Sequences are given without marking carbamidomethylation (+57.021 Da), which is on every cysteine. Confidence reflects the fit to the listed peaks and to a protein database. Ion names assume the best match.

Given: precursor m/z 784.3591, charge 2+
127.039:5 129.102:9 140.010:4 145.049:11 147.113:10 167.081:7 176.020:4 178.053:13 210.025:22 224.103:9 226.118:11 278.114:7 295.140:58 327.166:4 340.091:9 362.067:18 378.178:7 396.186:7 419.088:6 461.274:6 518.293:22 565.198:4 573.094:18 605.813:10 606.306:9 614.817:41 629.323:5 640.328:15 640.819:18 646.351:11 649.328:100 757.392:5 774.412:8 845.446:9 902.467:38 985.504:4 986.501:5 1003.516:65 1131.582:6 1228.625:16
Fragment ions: y1-H2O 129.102; y1 147.113; internal PQ 226.118; internal PQT 327.166; b3 340.091; y5 461.274; y6 518.293; b5 565.198; y13-H2O^2 605.813; y13-NH3^2 606.306; y13^2 614.817; y7-NH3 629.323; y7 646.351; y14-H3PO4^2 649.328; y8 774.412; y9 845.446; y10 902.467; y11-H2O 985.504; y11-H2O iso1 986.501; y11 1003.516; y12 1131.582; y13 1228.625
Peptide call: ATS[Phospho]PQTGAQQGGGSLK
Estimated confidence: strong
Could also be: AT[Phospho]SPQTGAQQGGGSLK (very weak)
Intensity explained: 63%; Residues whose order the peaks leave open: A1-S3, G12-L15

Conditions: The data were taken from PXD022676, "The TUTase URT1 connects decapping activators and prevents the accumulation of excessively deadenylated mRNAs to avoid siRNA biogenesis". The sample was prepared from Nicotiana tabacum. Experimental condition: material: leaves; treatment: formaldehyde crosslinking; extract: anti-myc immunoprecipitation. Acquisition was done on Q Exactive.